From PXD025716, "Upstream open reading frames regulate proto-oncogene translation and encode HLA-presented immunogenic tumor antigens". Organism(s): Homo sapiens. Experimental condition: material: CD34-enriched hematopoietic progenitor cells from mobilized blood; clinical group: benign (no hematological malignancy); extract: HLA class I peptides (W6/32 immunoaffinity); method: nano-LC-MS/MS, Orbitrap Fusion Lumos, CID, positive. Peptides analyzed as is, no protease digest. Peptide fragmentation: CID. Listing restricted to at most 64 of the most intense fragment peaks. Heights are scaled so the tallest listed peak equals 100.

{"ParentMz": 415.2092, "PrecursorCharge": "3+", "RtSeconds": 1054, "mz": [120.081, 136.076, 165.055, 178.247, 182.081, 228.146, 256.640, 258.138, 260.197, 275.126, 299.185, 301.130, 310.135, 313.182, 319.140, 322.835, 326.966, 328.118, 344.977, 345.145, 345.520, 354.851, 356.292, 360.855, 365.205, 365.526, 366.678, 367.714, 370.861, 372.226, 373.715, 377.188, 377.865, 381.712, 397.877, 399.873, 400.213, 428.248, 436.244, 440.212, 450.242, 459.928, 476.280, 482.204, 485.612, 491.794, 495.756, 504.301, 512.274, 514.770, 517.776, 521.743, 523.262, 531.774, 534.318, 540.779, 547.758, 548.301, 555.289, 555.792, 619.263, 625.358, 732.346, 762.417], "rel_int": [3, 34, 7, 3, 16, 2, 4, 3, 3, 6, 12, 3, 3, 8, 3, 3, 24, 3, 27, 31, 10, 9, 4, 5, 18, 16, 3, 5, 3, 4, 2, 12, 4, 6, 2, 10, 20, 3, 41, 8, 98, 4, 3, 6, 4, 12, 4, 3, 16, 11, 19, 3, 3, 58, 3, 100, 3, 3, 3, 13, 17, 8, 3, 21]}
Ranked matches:
1. ARHFLHHYY, probability 99%
Modifications: none
Molecular formula: C60H78N18O12
Monoisotopic mass: 1242.6047 Da
Precursor error: +0.9 ppm
Share of listed intensity explained: 47%
Backbone bonds with an ion: 7 of 8
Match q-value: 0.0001
Protein: Synaptic plasticity regulator PANTS (C22orf39, Q6P5X5)
Stretches of unproven order: A1-R2
Peak labels: {"b7++": 450.242, "b8++": 531.774, "immonium Y": 136.076, "y2": 345.145, "b6": 762.417, "b3": 365.205, "y4": 619.263, "b4": 512.274, "y1": 182.081, "y6++": 440.212, "b5++": 313.182, "b5": 625.358, "y3": 482.204, "b6++": 381.712, "internal HH": 275.126, "b4++": 256.640, "y5": 732.346, "y4++": 310.135, "immonium F": 120.081, "y5++": 366.678, "b8-NH3++": 523.262, "internal HY": 301.130, "b2": 228.146}